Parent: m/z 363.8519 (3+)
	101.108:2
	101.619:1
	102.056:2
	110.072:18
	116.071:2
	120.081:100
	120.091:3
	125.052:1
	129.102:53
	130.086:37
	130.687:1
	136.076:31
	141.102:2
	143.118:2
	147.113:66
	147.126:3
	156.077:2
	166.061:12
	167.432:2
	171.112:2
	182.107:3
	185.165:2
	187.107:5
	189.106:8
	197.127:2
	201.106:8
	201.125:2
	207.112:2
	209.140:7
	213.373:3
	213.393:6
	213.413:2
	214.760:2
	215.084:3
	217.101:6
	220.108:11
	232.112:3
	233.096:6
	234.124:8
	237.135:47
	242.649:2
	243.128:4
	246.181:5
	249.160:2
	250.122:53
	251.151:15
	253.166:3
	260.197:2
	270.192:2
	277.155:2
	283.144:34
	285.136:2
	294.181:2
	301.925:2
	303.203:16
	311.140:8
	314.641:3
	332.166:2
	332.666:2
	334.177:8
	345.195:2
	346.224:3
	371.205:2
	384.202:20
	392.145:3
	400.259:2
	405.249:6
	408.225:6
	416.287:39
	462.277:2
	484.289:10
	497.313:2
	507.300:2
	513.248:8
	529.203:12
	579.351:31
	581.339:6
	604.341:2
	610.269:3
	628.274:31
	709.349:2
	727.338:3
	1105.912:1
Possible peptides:
1. VHFEDVLCK (high, 99%)
Share of listed intensity explained: 59% | Bonds covered: 7 of 8 | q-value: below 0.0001 | From protein: Protein Niban 2 (Niban2, Q8R1F1) | Protein positions: 285-293 | Organism: Mus musculus | Measured neutral mass: 1088.534 Da
Assignments:
101.108  immonium K
102.056  immonium E
110.072  immonium H
120.081  immonium F
129.102  y1-H2O
130.086  y1-NH3
147.113  y1
182.107  y3^2+
189.106  internal LC-CO
209.140  a2
217.101  internal LC
232.112  y2-H2O
233.096  y2-NH3
237.135  b2
250.122  y2
285.136  internal HF
314.641  b5^2+
345.195  y3-H2O
384.202  b3
392.145  internal FED
462.277  y4
513.248  b4
529.203  internal HFED
610.269  b5-H2O
628.274  b5
727.338  b6

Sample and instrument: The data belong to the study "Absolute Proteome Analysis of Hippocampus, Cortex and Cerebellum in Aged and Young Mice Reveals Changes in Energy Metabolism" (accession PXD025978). The sample comes from Mus musculus. Experimental condition: strain: C57BL/10J; extract: SDS lysate, MED FASP LysC and trypsin digest. The protease used was trypsin. Instrument and fragmentation method: Q Exactive HF, HCD.